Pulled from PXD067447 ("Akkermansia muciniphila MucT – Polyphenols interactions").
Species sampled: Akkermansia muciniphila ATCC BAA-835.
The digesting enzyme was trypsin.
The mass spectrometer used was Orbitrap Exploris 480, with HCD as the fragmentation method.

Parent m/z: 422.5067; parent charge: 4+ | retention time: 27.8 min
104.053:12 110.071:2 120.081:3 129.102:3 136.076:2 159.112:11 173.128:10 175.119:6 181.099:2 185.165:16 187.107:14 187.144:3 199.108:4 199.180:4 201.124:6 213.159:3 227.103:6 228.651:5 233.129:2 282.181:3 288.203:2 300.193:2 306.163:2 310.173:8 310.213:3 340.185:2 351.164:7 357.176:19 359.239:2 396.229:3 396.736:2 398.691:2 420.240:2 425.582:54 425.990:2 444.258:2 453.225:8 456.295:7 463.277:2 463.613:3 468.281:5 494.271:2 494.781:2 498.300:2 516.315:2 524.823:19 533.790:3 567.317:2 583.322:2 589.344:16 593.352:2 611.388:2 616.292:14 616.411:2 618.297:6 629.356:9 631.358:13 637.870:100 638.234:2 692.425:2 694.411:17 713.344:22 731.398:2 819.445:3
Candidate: LSVIPEISRVHPALR (0.99)
PTMs: none
Elemental formula: C76H131N23O20
Theoretical neutral mass: 1685.9941 Da
Error: +2.1 ppm
Matched intensity: 68%
From protein: indole-3-glycerol-phosphate synthase (Amuc_0552, B2UP20)
Species: Akkermansia muciniphila
Precursor neutral mass: 1685.998 Da
Stretches of unproven order: L1-S2, S8-R9
Peak labels: y1 +R at 175.119, y2 +L at 288.203, y3 +A at 359.239, y4 +P at 456.295, y4++ at 228.651, y5 +H at 593.352, y6 +V at 692.425, y8++ +SR at 468.281, y9++ +I at 524.823, y10++ +E at 589.344, y11++ +P at 637.870, y11+++ at 425.582, y12++ +I at 694.411, y12+++ at 463.277, b2 +LS at 201.124, b3 +V at 300.193, b9++ at 498.300, y9-NH3++ at 516.315, y11-NH3++ at 629.356, b3-H2O at 282.181, a2 at 173.128, int(SV-CO) at 159.112, int(VI-CO) at 185.165, int(SV) at 187.107, int(PE-CO) at 199.108, int(VI) at 213.159, int(PE) at 227.103, int(VIP) at 310.213, int(IPE) at 340.185, int(PEISR) at 583.322, imm H at 110.071, y12+++ isotope at 463.613